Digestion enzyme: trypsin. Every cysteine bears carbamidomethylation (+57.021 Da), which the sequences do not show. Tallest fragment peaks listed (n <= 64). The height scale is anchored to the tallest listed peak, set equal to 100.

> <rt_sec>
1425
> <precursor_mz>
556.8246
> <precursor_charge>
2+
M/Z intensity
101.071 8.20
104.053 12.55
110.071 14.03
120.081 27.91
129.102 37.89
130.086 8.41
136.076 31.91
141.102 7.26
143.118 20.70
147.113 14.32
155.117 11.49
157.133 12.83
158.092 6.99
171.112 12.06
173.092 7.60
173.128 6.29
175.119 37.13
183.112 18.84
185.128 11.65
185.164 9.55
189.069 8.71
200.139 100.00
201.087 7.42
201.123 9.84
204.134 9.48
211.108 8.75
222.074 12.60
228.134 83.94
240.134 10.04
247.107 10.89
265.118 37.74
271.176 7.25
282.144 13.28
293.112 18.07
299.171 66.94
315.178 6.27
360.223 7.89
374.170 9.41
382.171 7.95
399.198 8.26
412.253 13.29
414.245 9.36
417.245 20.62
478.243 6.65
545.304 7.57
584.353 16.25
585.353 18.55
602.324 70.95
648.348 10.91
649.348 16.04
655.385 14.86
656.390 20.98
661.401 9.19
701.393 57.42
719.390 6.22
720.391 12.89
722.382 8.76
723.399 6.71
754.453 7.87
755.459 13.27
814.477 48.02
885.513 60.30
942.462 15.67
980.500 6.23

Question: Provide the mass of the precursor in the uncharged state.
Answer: The value is 1111.635 Da, the product of (m/z − 1.00728) and 2.

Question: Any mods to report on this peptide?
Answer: No modification to report.

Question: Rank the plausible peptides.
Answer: NLALVGQGGVGK - 0.99

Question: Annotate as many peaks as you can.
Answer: 147.11 = y1; 204.13 = y2; 360.22 = y4; 417.25 = y5; 545.30 = y6; 602.32 = y7; 701.39 = y8; 814.48 = y9; 885.51 = y10; 228.13 = b2; 299.17 = b3; 412.25 = b4; 129.10 = y1-H2O; 130.09 = y1-NH3; 211.11 = b2-NH3; 282.14 = b3-NH3; 200.14 = a2; 271.18 = a3; 157.13 = int(LA-CO); 185.13 = int(LA); 101.07 = immonium Q

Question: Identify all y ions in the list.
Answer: y1, y2, y4, y5, y6, y7, y8, y9 and y10.

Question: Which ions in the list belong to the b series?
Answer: b2, b3 and b4.

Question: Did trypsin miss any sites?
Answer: No missed sites.